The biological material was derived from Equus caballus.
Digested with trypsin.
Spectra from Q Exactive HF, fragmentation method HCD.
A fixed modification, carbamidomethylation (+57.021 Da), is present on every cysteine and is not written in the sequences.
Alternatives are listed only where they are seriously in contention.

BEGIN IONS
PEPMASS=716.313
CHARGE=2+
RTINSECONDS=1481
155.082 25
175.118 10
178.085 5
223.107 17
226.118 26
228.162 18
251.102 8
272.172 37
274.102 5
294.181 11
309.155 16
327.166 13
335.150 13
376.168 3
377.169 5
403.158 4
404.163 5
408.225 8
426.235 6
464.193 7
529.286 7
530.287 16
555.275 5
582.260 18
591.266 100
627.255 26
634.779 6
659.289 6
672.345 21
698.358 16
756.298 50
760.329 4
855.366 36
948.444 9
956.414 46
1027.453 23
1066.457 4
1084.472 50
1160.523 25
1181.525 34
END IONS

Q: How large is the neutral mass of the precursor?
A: Neutral mass: 1430.611 Da; formula: (m/z − 1.00728) × 2.

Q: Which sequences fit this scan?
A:
* YSPGATVEYECR 0.99

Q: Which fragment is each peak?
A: 155.082 internal PG, 175.118 y1+, 223.107 a2+, 226.118 internal PGA, 251.102 b2+, 327.166 internal PGAT, 335.150 y2+, 426.235 internal PGATV, 464.193 y3+, 555.275 internal PGATVE, 582.260 y10-H2O++, 591.266 y10++, 627.255 y4+, 634.779 y11++, 756.298 y5+, 855.366 y6+, 956.414 y7+, 1027.453 y8+, 1066.457 y9-H2O+, 1084.472 y9+, 1181.525 y10+